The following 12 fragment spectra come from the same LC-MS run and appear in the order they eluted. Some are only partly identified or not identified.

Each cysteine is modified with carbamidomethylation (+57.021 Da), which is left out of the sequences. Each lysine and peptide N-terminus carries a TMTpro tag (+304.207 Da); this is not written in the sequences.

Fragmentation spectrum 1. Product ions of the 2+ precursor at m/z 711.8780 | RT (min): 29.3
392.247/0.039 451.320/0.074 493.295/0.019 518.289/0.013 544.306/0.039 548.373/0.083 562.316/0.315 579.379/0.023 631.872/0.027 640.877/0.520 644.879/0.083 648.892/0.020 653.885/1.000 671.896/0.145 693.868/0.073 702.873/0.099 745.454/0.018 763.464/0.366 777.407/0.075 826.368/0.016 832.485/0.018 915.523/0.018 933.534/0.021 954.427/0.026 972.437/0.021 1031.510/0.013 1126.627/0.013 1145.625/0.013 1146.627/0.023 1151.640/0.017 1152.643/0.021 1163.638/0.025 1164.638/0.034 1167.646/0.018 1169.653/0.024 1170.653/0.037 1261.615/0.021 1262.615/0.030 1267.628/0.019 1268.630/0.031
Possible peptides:
1. STS[Phospho]PSQK (prob. 0.99)
Molecular formula: C45[13C]14H102N11[15N]4O22P
Precursor error: +0.1 ppm
Share of listed intensity explained: 31%
Ion assignments:
392.247/0.039(b1) 451.320/0.074(y1) 493.295/0.019(b2) 518.289/0.013(?) 544.306/0.039(?) 548.373/0.083(?) 562.316/0.315(b3-98) 579.379/0.023(y2) 631.872/0.027(?) 640.877/0.520(?) 644.879/0.083(?) 648.892/0.020(?) 653.885/1.000(?) 671.896/0.145(?) 693.868/0.073(?) 702.873/0.099(prec-18^2) 745.454/0.018(y4-18) 763.464/0.366(y4) 777.407/0.075(?) 826.368/0.016(b5-18) 832.485/0.018(y5-98) 915.523/0.018(?) 933.534/0.021(y6-98) 954.427/0.026(b6-18) 972.437/0.021(b6) 1031.510/0.013(y6) 1126.627/0.013(?) 1145.625/0.013(?) 1146.627/0.023(?) 1151.640/0.017(?) 1152.643/0.021(?) 1163.638/0.025(?) 1164.638/0.034(?) 1167.646/0.018(?) 1169.653/0.024(?) 1170.653/0.037(?) 1261.615/0.021(?) 1262.615/0.030(?) 1267.628/0.019(?) 1268.630/0.031(?)

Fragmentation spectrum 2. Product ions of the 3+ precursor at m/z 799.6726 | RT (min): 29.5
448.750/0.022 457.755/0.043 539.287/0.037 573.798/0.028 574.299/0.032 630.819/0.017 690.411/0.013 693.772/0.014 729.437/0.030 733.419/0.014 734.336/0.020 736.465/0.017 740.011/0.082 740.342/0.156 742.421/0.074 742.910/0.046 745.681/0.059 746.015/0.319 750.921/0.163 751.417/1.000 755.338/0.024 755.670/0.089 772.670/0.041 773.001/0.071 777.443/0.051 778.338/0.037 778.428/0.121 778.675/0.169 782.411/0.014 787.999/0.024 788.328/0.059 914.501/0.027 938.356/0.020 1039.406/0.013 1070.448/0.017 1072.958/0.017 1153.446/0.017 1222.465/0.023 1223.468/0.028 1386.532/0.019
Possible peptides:
1. LGNTSHYS[Phospho]NTCM[Oxidation]NNNNR (prob. 0.90)
Molecular formula: C85[13C]7H147N30[15N]2O37PS2
Precursor error: +0.0 ppm
Share of listed intensity explained: 13%
Ion assignments:
448.750/0.022(b6-18^2) 457.755/0.043(b6^2) 539.287/0.037(b7^2) 573.798/0.028(b8-98^2) 574.299/0.032(b8-98^2 13C) 630.819/0.017(b9-98^2) 690.411/0.013(b4) 693.772/0.014(?) 729.437/0.030(?) 733.419/0.014(?) 734.336/0.020(?) 736.465/0.017(?) 740.011/0.082(?) 740.342/0.156(?) 742.421/0.074(?) 742.910/0.046(?) 745.681/0.059(?) 746.015/0.319(?) 750.921/0.163(?) 751.417/1.000(?) 755.338/0.024(?) 755.670/0.089(?) 772.670/0.041(?) 773.001/0.071(?) 777.443/0.051(b5) 778.338/0.037(prec-64^3) 778.428/0.121(?) 778.675/0.169(?) 782.411/0.014(?) 787.999/0.024(?) 788.328/0.059(?) 914.501/0.027(b6) 938.356/0.020(y7) 1039.406/0.013(y8) 1070.448/0.017(?) 1072.958/0.017(?) 1153.446/0.017(y9) 1222.465/0.023(y10-98) 1223.468/0.028(y10-98 13C) 1386.532/0.019(?)

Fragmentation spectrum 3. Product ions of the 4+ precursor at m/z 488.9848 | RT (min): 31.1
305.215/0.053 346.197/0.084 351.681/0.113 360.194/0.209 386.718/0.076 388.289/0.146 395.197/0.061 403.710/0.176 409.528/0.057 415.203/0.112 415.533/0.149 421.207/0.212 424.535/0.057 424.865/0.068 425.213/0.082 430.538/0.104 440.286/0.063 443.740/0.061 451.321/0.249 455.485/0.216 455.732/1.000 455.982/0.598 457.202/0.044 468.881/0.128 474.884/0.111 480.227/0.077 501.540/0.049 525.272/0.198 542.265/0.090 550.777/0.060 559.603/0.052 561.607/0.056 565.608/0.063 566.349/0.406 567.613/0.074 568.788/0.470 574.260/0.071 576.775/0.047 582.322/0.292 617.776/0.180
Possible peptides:
1. YNHSYNS[Phospho]HDK (prob. 0.99)
Molecular formula: C70[13C]14H124N19[15N]4O28P
Precursor error: +1.3 ppm
Share of listed intensity explained: 45%
Ion assignments:
305.215/0.053(intact tag) 346.197/0.084(?) 351.681/0.113(b3-17^2) 360.194/0.209(b3^2) 386.718/0.076(y4-98^2) 388.289/0.146(?) 395.197/0.061(b4-17^2) 403.710/0.176(b4^2) 409.528/0.057(?) 415.203/0.112(?) 415.533/0.149(?) 421.207/0.212(?) 424.535/0.057(?) 424.865/0.068(?) 425.213/0.082(?) 430.538/0.104(?) 440.286/0.063(a1) 443.740/0.061(y5-98^2) 451.321/0.249(y1) 455.485/0.216(?) 455.732/1.000(?) 455.982/0.598(?) 457.202/0.044(?) 468.881/0.128(?) 474.884/0.111(?) 480.227/0.077(?) 501.540/0.049(b9^3) 525.272/0.198(y6-98^2) 542.265/0.090(b6^2) 550.777/0.060(?) 559.603/0.052(?) 561.607/0.056(?) 565.608/0.063(?) 566.349/0.406(y2) 567.613/0.074(?) 568.788/0.470(y7-98^2) 574.260/0.071(y6^2) 576.775/0.047(b7-98^2) 582.322/0.292(b2) 617.776/0.180(y7^2)

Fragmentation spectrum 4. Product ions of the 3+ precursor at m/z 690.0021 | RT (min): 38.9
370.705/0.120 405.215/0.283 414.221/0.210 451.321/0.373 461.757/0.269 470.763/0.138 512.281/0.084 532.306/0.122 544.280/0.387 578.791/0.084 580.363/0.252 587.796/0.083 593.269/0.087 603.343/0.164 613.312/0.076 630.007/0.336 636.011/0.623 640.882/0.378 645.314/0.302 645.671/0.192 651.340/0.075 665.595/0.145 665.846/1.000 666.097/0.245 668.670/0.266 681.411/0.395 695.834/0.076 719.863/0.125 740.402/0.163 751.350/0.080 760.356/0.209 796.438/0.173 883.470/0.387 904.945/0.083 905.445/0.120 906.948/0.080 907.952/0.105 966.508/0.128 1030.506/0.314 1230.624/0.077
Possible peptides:
1. S[Phospho]ASAHSIM[Oxidation]SDTEK (prob. 0.65)
2. SAS[Phospho]AHSIM[Oxidation]SDTEK (prob. 0.35)
Ion assignments, taking the likeliest candidate:
370.705/0.120(b5-98^2) 405.215/0.283(?) 414.221/0.210(b6-98^2) 451.321/0.373(y1) 461.757/0.269(?) 470.763/0.138(b7-98^2) 512.281/0.084(?) 532.306/0.122(b3-98) 544.280/0.387(b8-98^2) 578.791/0.084(?) 580.363/0.252(y2) 587.796/0.083(b9-98^2) 593.269/0.087(b8^2) 603.343/0.164(b4-98) 613.312/0.076(?) 630.007/0.336(?) 636.011/0.623(?) 640.882/0.378(?) 645.314/0.302(b10-98^2) 645.671/0.192(?) 651.340/0.075(?) 665.595/0.145(?) 665.846/1.000(?) 666.097/0.245(?) 668.670/0.266(prec-64^3) 681.411/0.395(y3) 695.834/0.076(b11-98^2) 719.863/0.125(y10^2) 740.402/0.163(b5-98) 751.350/0.080(?) 760.356/0.209(b12-98^2) 796.438/0.173(y4) 883.470/0.387(y5) 904.945/0.083(?) 905.445/0.120(?) 906.948/0.080(?) 907.952/0.105(?) 966.508/0.128(y6-64) 1030.506/0.314(y6) 1230.624/0.077(y8)

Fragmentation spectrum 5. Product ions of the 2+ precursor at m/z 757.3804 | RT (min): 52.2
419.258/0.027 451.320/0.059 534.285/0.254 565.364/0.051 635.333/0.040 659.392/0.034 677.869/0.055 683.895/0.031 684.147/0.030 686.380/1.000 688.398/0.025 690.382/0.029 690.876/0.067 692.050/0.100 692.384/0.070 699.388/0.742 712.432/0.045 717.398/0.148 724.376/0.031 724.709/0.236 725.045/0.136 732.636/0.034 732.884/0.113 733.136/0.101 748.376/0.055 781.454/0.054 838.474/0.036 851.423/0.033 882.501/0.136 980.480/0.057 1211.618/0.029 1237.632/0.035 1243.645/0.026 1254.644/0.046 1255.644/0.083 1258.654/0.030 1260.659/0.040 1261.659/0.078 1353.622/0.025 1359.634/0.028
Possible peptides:
1. NDTS[Phospho]FNK (prob. 0.99)
Molecular formula: C50[13C]14H103N12[15N]4O23P
Precursor error: -0.5 ppm
Share of listed intensity explained: 19%
Ion assignments:
419.258/0.027(b1) 451.320/0.059(y1) 534.285/0.254(b2) 565.364/0.051(y2) 635.333/0.040(b3) 659.392/0.034(?) 677.869/0.055(?) 683.895/0.031(?) 684.147/0.030(?) 686.380/1.000(?) 688.398/0.025(?) 690.382/0.029(?) 690.876/0.067(?) 692.050/0.100(?) 692.384/0.070(?) 699.388/0.742(?) 712.432/0.045(y3) 717.398/0.148(?) 724.376/0.031(?) 724.709/0.236(?) 725.045/0.136(?) 732.636/0.034(?) 732.884/0.113(?) 733.136/0.101(?) 748.376/0.055(prec-18^2) 781.454/0.054(y4-98) 838.474/0.036(?) 851.423/0.033(b5-98) 882.501/0.136(y5-98) 980.480/0.057(y5) 1211.618/0.029(?) 1237.632/0.035(?) 1243.645/0.026(?) 1254.644/0.046(?) 1255.644/0.083(?) 1258.654/0.030(?) 1260.659/0.040(?) 1261.659/0.078(?) 1353.622/0.025(?) 1359.634/0.028(?)

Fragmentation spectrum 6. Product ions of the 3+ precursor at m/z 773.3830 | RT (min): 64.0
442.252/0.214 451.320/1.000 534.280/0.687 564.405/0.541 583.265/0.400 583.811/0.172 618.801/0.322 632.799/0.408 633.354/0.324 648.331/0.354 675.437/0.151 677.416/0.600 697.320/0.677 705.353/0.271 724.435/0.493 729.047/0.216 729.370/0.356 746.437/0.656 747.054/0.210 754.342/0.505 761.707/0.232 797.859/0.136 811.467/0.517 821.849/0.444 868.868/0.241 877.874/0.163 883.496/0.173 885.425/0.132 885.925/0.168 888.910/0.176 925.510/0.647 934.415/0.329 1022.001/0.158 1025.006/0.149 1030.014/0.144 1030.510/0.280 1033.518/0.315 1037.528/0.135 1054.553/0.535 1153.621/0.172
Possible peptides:
1. NDVIHS[Phospho]DVENSCIK (prob. 0.99)
Molecular formula: C82[13C]14H159N22[15N]4O35PS
Precursor error: +0.0 ppm
Share of listed intensity explained: 73%
Ion assignments:
442.252/0.214(b5^2) 451.320/1.000(y1) 534.280/0.687(b2) 564.405/0.541(y2) 583.265/0.400(b7^2) 583.811/0.172(b8-98^2) 618.801/0.322(?) 632.799/0.408(b8^2) 633.354/0.324(b3) 648.331/0.354(b9-98^2) 675.437/0.151(?) 677.416/0.600(?) 697.320/0.677(b9^2) 705.353/0.271(b10-98^2) 724.435/0.493(y3) 729.047/0.216(?) 729.370/0.356(?) 746.437/0.656(b4) 747.054/0.210(?) 754.342/0.505(b10^2) 761.707/0.232(?) 797.859/0.136(b11^2) 811.467/0.517(y4) 821.849/0.444(?) 868.868/0.241(b12-18^2) 877.874/0.163(b12^2) 883.496/0.173(b5) 885.425/0.132(b13-98^2) 885.925/0.168(b13-98^2 13C) 888.910/0.176(?) 925.510/0.647(y5) 934.415/0.329(b13^2) 1022.001/0.158(?) 1025.006/0.149(?) 1030.014/0.144(?) 1030.510/0.280(?) 1033.518/0.315(?) 1037.528/0.135(y6-17) 1054.553/0.535(y6) 1153.621/0.172(y7)

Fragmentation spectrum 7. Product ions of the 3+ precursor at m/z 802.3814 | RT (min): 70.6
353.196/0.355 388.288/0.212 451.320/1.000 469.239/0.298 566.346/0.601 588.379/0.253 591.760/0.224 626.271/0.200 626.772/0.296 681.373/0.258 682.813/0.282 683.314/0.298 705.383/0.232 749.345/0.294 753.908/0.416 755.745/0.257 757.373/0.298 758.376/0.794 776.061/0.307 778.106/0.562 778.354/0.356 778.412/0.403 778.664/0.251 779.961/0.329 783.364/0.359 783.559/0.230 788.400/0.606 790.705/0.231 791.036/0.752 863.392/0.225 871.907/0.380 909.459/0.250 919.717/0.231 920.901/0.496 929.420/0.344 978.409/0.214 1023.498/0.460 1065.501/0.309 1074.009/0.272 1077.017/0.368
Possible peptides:
1. REDS[Phospho]YFSINNNDDK (prob. 0.65)
2. REDSY[Phospho]FSINNNDDK (prob. 0.25)
3. REDSYFS[Phospho]INNNDDK (prob. 0.10)
Ion assignments, taking the likeliest candidate:
353.196/0.355(b3^2) 388.288/0.212(?) 451.320/1.000(y1) 469.239/0.298(b5-98^2) 566.346/0.601(y2) 588.379/0.253(?) 591.760/0.224(b6^2) 626.271/0.200(b7-18^2) 626.772/0.296(b7-18^2 13C) 681.373/0.258(y3) 682.813/0.282(b8-18^2) 683.314/0.298(b8-18^2 13C) 705.383/0.232(b3) 749.345/0.294(?) 753.908/0.416(?) 755.745/0.257(?) 757.373/0.298(?) 758.376/0.794(y10-18^2) 776.061/0.307(?) 778.106/0.562(?) 778.354/0.356(?) 778.412/0.403(?) 778.664/0.251(?) 779.961/0.329(?) 783.364/0.359(?) 783.559/0.230(?) 788.400/0.606(?) 790.705/0.231(?) 791.036/0.752(?) 863.392/0.225(?) 871.907/0.380(?) 909.459/0.250(y5) 919.717/0.231(?) 920.901/0.496(?) 929.420/0.344(?) 978.409/0.214(?) 1023.498/0.460(y6) 1065.501/0.309(?) 1074.009/0.272(?) 1077.017/0.368(?)

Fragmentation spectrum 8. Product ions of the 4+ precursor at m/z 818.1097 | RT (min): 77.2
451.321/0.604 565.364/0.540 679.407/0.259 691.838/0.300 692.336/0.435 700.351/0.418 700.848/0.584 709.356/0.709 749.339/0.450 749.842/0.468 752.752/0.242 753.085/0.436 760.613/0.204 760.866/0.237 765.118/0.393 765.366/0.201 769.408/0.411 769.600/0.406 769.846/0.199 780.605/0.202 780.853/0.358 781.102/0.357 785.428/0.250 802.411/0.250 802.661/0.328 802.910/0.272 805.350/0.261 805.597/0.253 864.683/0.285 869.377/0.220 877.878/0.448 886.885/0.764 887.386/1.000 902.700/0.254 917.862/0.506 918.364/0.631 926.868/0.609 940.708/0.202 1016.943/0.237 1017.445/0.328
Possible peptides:
1. NFHEFSSHDS[Phospho]TVPYYS[Phospho]NNNNK (prob. 0.15)
2. NFHEFS[Phospho]SHDSTVPYYS[Phospho]NNNNK (prob. 0.15)
3. NFHEFSS[Phospho]HDSTVPYYS[Phospho]NNNNK (prob. 0.10)
4. NFHEFS[Phospho]S[Phospho]HDSTVPYYSNNNNK (prob. 0.10)
Ion assignments, taking the likeliest candidate:
451.321/0.604(y1) 565.364/0.540(y2) 679.407/0.259(y3) 691.838/0.300(?) 692.336/0.435(?) 700.351/0.418(y9-98^2) 700.848/0.584(y9-98^2 13C) 709.356/0.709(?) 749.339/0.450(y9^2) 749.842/0.468(y9^2 13C) 752.752/0.242(?) 753.085/0.436(?) 760.613/0.204(?) 760.866/0.237(?) 765.118/0.393(?) 765.366/0.201(?) 769.408/0.411(?) 769.600/0.406(?) 769.846/0.199(?) 780.605/0.202(?) 780.853/0.358(?) 781.102/0.357(?) 785.428/0.250(?) 802.411/0.250(?) 802.661/0.328(?) 802.910/0.272(?) 805.350/0.261(?) 805.597/0.253(?) 864.683/0.285(?) 869.377/0.220(?) 877.878/0.448(b12-18^2) 886.885/0.764(b12^2) 887.386/1.000(b12^2 13C) 902.700/0.254(?) 917.862/0.506(?) 918.364/0.631(?) 926.868/0.609(?) 940.708/0.202(?) 1016.943/0.237(b14^2) 1017.445/0.328(b14^2 13C)

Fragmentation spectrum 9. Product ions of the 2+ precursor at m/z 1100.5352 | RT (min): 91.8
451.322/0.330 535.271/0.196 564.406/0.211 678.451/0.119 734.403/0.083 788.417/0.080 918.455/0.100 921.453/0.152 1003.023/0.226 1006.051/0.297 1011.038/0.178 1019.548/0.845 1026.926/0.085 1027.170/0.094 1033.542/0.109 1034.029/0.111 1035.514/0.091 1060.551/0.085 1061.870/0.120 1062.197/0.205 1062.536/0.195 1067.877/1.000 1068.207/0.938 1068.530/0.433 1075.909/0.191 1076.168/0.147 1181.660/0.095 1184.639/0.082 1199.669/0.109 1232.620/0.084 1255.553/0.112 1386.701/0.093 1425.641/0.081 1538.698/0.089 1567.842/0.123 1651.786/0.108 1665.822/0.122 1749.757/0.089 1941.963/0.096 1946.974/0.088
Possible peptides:
1. DDGLTDTCSSS[Phospho]ILK (prob. 0.25)
2. DDGLTDT[Phospho]CSSSILK (prob. 0.20)
3. DDGLTDTCSS[Phospho]SILK (prob. 0.20)
4. DDGLTDTCS[Phospho]SSILK (prob. 0.15)
Ion assignments, taking the likeliest candidate:
451.322/0.330(y1) 535.271/0.196(b2) 564.406/0.211(y2) 678.451/0.119(?) 734.403/0.083(?) 788.417/0.080(b5-18) 918.455/0.100(?) 921.453/0.152(b6) 1003.023/0.226(?) 1006.051/0.297(?) 1011.038/0.178(?) 1019.548/0.845(?) 1026.926/0.085(?) 1027.170/0.094(?) 1033.542/0.109(?) 1034.029/0.111(?) 1035.514/0.091(?) 1060.551/0.085(?) 1061.870/0.120(?) 1062.197/0.205(?) 1062.536/0.195(?) 1067.877/1.000(?) 1068.207/0.938(?) 1068.530/0.433(?) 1075.909/0.191(?) 1076.168/0.147(?) 1181.660/0.095(y8-98) 1184.639/0.082(?) 1199.669/0.109(?) 1232.620/0.084(?) 1255.553/0.112(?) 1386.701/0.093(?) 1425.641/0.081(?) 1538.698/0.089(b12-98) 1567.842/0.123(y12-98) 1651.786/0.108(b13-98) 1665.822/0.122(y12) 1749.757/0.089(b13) 1941.963/0.096(?) 1946.974/0.088(?)

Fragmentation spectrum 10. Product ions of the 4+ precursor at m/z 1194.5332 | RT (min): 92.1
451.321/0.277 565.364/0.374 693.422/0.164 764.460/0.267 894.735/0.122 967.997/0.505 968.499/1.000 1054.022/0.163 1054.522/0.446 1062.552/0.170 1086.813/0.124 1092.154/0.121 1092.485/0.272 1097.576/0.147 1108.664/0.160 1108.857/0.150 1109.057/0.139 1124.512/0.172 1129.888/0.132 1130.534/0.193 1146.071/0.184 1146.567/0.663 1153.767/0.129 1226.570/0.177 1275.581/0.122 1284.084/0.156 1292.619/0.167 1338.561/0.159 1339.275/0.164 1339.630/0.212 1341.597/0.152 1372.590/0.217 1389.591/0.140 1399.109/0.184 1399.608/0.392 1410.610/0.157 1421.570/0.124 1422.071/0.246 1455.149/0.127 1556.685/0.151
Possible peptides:
1. KNERENYYNDGDNDDDDDISNYLNDS[Phospho]NDAQNK (prob. 0.90)
Molecular formula: C175[13C]21H296N49[15N]6O81P
Precursor error: +0.8 ppm
Share of listed intensity explained: 35%
Ion assignments:
451.321/0.277(y1) 565.364/0.374(y2) 693.422/0.164(y3) 764.460/0.267(y4) 894.735/0.122(?) 967.997/0.505(b10^2) 968.499/1.000(b10^2 13C) 1054.022/0.163(b12^2) 1054.522/0.446(?) 1062.552/0.170(y7-98) 1086.813/0.124(?) 1092.154/0.121(?) 1092.485/0.272(?) 1097.576/0.147(?) 1108.664/0.160(?) 1108.857/0.150(?) 1109.057/0.139(?) 1124.512/0.172(?) 1129.888/0.132(?) 1130.534/0.193(?) 1146.071/0.184(?) 1146.567/0.663(?) 1153.767/0.129(?) 1226.570/0.177(?) 1275.581/0.122(?) 1284.084/0.156(?) 1292.619/0.167(?) 1338.561/0.159(?) 1339.275/0.164(?) 1339.630/0.212(?) 1341.597/0.152(?) 1372.590/0.217(?) 1389.591/0.140(y9) 1399.109/0.184(?) 1399.608/0.392(?) 1410.610/0.157(?) 1421.570/0.124(?) 1422.071/0.246(?) 1455.149/0.127(b19^2) 1556.685/0.151(?)

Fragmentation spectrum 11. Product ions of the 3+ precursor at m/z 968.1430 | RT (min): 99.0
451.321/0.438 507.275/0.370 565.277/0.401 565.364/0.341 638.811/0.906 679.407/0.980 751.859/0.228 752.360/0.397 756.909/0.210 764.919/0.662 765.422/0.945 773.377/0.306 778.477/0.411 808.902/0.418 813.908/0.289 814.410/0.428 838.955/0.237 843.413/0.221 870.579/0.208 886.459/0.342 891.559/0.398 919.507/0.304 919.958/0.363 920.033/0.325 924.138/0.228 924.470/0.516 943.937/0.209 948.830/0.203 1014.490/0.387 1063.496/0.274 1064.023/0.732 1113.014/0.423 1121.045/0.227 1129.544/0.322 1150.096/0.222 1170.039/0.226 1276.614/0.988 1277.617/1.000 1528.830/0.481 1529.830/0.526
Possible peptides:
1. SDEHIENFPELS[Phospho]NDLVNNK (prob. 0.99)
Molecular formula: C110[13C]14H195N28[15N]4O45P
Precursor error: +1.0 ppm
Share of listed intensity explained: 65%
Ion assignments:
451.321/0.438(y1) 507.275/0.370(b2) 565.277/0.401(b7^2) 565.364/0.341(y2) 638.811/0.906(b8^2) 679.407/0.980(y3) 751.859/0.228(b10^2) 752.360/0.397(b10^2 13C) 756.909/0.210(?) 764.919/0.662(y11-98^2) 765.422/0.945(y11-98^2 13C) 773.377/0.306(b4) 778.477/0.411(y4) 808.902/0.418(?) 813.908/0.289(y11^2) 814.410/0.428(y11^2 13C) 838.955/0.237(?) 843.413/0.221(?) 870.579/0.208(?) 886.459/0.342(b5) 891.559/0.398(y5) 919.507/0.304(?) 919.958/0.363(?) 920.033/0.325(?) 924.138/0.228(?) 924.470/0.516(?) 943.937/0.209(?) 948.830/0.203(?) 1014.490/0.387(?) 1063.496/0.274(?) 1064.023/0.732(?) 1113.014/0.423(?) 1121.045/0.227(?) 1129.544/0.322(b7) 1150.096/0.222(?) 1170.039/0.226(?) 1276.614/0.988(b8) 1277.617/1.000(b8 13C) 1528.830/0.481(y11-98) 1529.830/0.526(y11-98 13C)

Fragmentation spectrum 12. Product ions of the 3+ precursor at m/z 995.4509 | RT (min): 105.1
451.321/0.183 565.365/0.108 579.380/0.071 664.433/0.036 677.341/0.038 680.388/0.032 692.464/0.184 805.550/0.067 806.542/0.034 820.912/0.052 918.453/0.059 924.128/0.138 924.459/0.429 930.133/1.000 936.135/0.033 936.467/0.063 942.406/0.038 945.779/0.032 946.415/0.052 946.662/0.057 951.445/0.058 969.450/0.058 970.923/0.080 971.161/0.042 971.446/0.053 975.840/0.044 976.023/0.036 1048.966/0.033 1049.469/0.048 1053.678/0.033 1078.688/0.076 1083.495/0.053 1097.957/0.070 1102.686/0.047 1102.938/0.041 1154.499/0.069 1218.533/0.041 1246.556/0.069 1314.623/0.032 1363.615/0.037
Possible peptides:
1. NEEYENYS[Phospho]NNSFS[Phospho]HILQK (prob. 0.45)
2. NEEYENYS[Phospho]NNS[Phospho]FSHILQK (prob. 0.40)
3. NEEYENYSNNS[Phospho]FS[Phospho]HILQK (prob. 0.15)
Ion assignments, taking the likeliest candidate:
451.321/0.183(y1) 565.365/0.108(?) 579.380/0.071(y2) 664.433/0.036(?) 677.341/0.038(b3) 680.388/0.032(y9-98^2) 692.464/0.184(y3) 805.550/0.067(y4) 806.542/0.034(?) 820.912/0.052(y11-98^2) 918.453/0.059(?) 924.128/0.138(?) 924.459/0.429(?) 930.133/1.000(?) 936.135/0.033(?) 936.467/0.063(?) 942.406/0.038(?) 945.779/0.032(?) 946.415/0.052(?) 946.662/0.057(?) 951.445/0.058(?) 969.450/0.058(b5) 970.923/0.080(?) 971.161/0.042(?) 971.446/0.053(?) 975.840/0.044(?) 976.023/0.036(?) 1048.966/0.033(?) 1049.469/0.048(?) 1053.678/0.033(?) 1078.688/0.076(?) 1083.495/0.053(b6) 1097.957/0.070(b15-98^2) 1102.686/0.047(?) 1102.938/0.041(?) 1154.499/0.069(y15^2) 1218.533/0.041(b17-98^2) 1246.556/0.069(b7) 1314.623/0.032(?) 1363.615/0.037(?)

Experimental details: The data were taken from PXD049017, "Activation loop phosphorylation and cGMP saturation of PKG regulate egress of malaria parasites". Species of origin: Plasmodium falciparum 3D7. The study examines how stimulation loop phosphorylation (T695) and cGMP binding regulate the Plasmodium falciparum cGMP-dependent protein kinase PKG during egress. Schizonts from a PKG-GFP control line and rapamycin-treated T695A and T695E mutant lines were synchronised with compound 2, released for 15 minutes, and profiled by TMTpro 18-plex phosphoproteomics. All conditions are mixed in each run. The protease here was trypsin. The peptide ions were fragmented by CID; the mass spectrometer was Orbitrap Eclipse.